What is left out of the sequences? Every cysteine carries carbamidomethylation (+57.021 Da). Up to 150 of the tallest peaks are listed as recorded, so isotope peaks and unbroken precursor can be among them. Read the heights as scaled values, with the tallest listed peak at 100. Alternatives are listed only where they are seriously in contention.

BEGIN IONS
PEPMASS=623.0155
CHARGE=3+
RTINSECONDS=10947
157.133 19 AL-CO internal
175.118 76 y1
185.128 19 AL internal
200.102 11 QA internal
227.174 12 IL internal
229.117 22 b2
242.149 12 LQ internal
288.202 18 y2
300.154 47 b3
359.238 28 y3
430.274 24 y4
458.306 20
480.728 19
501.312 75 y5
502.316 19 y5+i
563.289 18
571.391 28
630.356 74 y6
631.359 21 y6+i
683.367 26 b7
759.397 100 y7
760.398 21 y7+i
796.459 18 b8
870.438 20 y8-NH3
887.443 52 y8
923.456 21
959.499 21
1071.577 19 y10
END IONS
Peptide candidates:
1. LDALQAAILAQEEAAALR [99%]
Modifications: none | Elemental formula: C81H139N23O27 | Mass error: +1.9 ppm | Explained intensity: 85% | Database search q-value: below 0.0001 | Measured neutral mass: 1866.025 Da

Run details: Taxon: Pseudomonas aeruginosa PAO1. Sample conditions: material: cells; medium: M9 minimal medium; time: 16 h (mid-log phase). The enzyme used for digestion was trypsin. Mass spectrometer used: Q Exactive.